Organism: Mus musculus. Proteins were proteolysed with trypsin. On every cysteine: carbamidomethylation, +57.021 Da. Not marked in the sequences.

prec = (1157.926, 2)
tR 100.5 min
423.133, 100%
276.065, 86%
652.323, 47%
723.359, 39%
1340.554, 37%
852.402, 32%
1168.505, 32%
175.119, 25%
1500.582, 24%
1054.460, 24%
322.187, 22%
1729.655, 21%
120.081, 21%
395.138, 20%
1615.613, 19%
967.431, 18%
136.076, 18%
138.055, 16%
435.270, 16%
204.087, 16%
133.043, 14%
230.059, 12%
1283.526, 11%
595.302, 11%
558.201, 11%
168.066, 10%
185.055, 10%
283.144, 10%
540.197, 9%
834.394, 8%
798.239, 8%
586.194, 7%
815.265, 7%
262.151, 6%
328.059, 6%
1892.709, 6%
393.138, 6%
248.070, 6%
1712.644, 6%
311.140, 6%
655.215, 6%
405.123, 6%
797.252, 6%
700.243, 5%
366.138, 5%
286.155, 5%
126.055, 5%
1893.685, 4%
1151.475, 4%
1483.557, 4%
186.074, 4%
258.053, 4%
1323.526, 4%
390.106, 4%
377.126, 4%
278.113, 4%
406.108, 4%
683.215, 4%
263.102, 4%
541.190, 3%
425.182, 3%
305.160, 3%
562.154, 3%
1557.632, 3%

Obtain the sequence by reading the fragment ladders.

Converting the precursor at m/z 1157.926 (2+) to neutral mass gives 2313.837 Da.

y series, reading in from the C-terminus, initial value water plus a proton (19.018):
y1 175.119: +156.101 = R
y2 322.187: +147.068 = F
y3 435.270: +113.083 = L/I
y4 595.302: +160.032 = C(+57.02)
y5 652.323: +57.021 = G
y6 723.359: +71.036 = A
y7 852.402: +129.043 = E
y8 967.431: +115.029 = D
y9 1054.460: +87.029 = S
y10 1168.505: +114.045 = N
y11 1283.526: +115.021 = D
y12 1340.554: +57.028 = G
y13 1500.582: +160.028 = C(+57.02)
y14 1615.613: +115.031 = D
y15 1729.655: +114.042 = N
y16 1892.709: +163.054 = Y
Going from the last y ion to the whole peptide (MH+): 422.14 = a gap (residues unknown)

For the b series, read from the N-terminus and start from a proton (1.007):
b2 276.065: +275.058 = a gap that fits C(+57.02) + D (order open)
b3 423.133: +147.068 = F
b4 586.194: +163.061 = Y
b5 700.243: +114.049 = N
b6 815.265: +115.022 = D

The steps fix (275.058 Da)FYNDCGDNSDEAGCLFR, where a mass stands for residues that they leave open. L = Leu or Ile.

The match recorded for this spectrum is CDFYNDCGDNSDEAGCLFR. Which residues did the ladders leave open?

- C[+57.0215]D: calculated 275.058, observed 275.058
Calculated mass 2313.836 Da; observed 2313.837 Da.

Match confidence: secure
Labelled peaks: 423.13 (b3+); 276.07 (b2+); 652.32 (y5+); 723.36 (y6+); 1340.55 (y12+); 852.40 (y7+); 1168.51 (y10+); 175.12 (y1+); 1500.58 (y13+); 1054.46 (y9+); 322.19 (y2+); 1729.66 (y15+); 120.08 (F immonium); 395.14 (a3+); 1615.61 (y14+); 967.43 (y8+); 136.08 (Y immonium); 435.27 (y3+); 133.04 (a1+); 1283.53 (y11+); 595.30 (y4+); 558.20 (a4+); 283.14 (internal FY-CO); 834.39 (y7-H2O+); 798.24 (b6-NH3+); 586.19 (b4+); 815.27 (b6+); 1892.71 (y16+); 393.14 (internal YND); 248.07 (a2+); 311.14 (internal FY); 405.12 (b3-H2O+); 797.25 (b6-H2O+); 700.24 (b5+); 1151.48 (y10-NH3+); 1483.56 (y13-NH3+); 258.05 (b2-H2O+); 1323.53 (y12-NH3+); 390.11 (internal NDC); 278.11 (internal YN); 683.22 (b5-NH3+); 263.10 (internal DF); 425.18 (internal FYN); 305.16 (y2-NH3+)